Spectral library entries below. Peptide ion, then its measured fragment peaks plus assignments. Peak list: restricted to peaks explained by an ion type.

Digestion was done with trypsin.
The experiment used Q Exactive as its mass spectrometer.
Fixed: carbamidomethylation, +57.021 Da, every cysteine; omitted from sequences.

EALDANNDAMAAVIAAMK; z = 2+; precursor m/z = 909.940
mz:129.103 int:19 y1-H2O
mz:130.086 int:10 y1-NH3
mz:147.113 int:25 y1
mz:157.134 int:7 int AL-CO
mz:159.077 int:8 int DA-CO
mz:173.093 int:34 a2
mz:183.077 int:22 b2-H2O
mz:185.129 int:11 int AL
mz:186.087 int:4 int AN
mz:187.072 int:13 int DA
mz:201.088 int:100 b2
mz:201.124 int:8 int LD-CO
mz:229.119 int:41 int LD
mz:256.166 int:7 int IAA
mz:278.154 int:34 y2
mz:296.161 int:37 b3-H2O
mz:300.156 int:38 int ALD
mz:301.115 int:12 int DAN
mz:314.171 int:13 b3
mz:344.121 int:7 int NND
mz:349.192 int:44 y3
mz:355.237 int:7 int AAVI
mz:371.194 int:8 int ALDA
mz:411.188 int:69 b4-H2O
mz:415.160 int:12 int DANN
mz:420.229 int:96 y4
mz:429.200 int:29 b4
mz:482.225 int:18 b5-H2O
mz:500.238 int:17 b5
mz:533.313 int:85 y5
mz:614.280 int:7 b6
mz:632.382 int:46 y6
mz:703.420 int:57 y7
mz:710.312 int:8 b7-H2O
mz:711.302 int:4 b7-NH3
mz:774.457 int:89 y8
mz:843.351 int:4 b8
mz:897.363 int:9 b9-NH3
mz:901.432 int:9 p-NH3(2+)
mz:905.500 int:77 y9
mz:976.535 int:77 y10
mz:1091.561 int:75 y11
mz:1205.608 int:72 y12
mz:1302.627 int:18 y13-NH3
mz:1319.647 int:84 y13
mz:1373.665 int:10 y14-NH3
mz:1390.684 int:43 y14
mz:1488.685 int:12 y15-NH3
mz:1505.718 int:50 y15
Conf.: 0.99

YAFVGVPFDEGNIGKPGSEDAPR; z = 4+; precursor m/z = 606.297
mz:172.072 int:2 int GN
mz:175.120 int:2 y1
mz:186.125 int:20 int GK
mz:207.114 int:14 a2
mz:217.135 int:14 int PF-CO
mz:219.114 int:2 int AF
mz:219.151 int:7 int FV-CO
mz:235.109 int:19 b2
mz:245.078 int:5 int DE
mz:245.129 int:7 int PF
mz:247.145 int:3 int FV
mz:255.146 int:2 y2-NH3
mz:272.172 int:5 y2
mz:299.211 int:2 int IGK
mz:301.115 int:2 int EGN
mz:304.167 int:3 int FVG
mz:343.210 int:20 y3
mz:360.157 int:21 int PFD
mz:375.203 int:3 int AFVG
mz:382.177 int:12 b3
mz:405.693 int:2 y8-H2O(2+)
mz:414.698 int:22 y8(2+)
mz:416.146 int:2 int DEGN
mz:458.237 int:6 y4
mz:478.747 int:2 y9(2+)
mz:481.243 int:2 b4
mz:489.200 int:10 int PFDE
mz:507.257 int:17 y10(2+)
mz:510.275 int:6 a5
mz:538.269 int:16 b5
mz:546.223 int:3 int PFDEG
mz:563.801 int:8 y11(2+)
mz:587.288 int:5 y5
mz:595.953 int:16 y17(3+)
mz:609.342 int:8 a6
mz:620.823 int:3 y12(2+)
mz:637.338 int:13 b6
mz:649.334 int:18 y13(2+)
mz:660.267 int:6 int PFDEGN
mz:674.312 int:5 y6
mz:704.853 int:2 y14-H2O(2+)
mz:705.353 int:3 y14-H2O(2+) 13C
mz:713.855 int:10 y14(2+)
mz:731.337 int:8 y7
mz:762.854 int:3 y15-NH3(2+)
mz:771.366 int:17 y15(2+)
mz:828.389 int:100 y8
mz:844.905 int:12 y16(2+)
mz:893.424 int:15 y17(2+)
mz:956.482 int:2 y9
mz:971.483 int:2 y19(2+)
mz:1013.509 int:13 y10
mz:1126.600 int:2 y11
Conf.: 0.99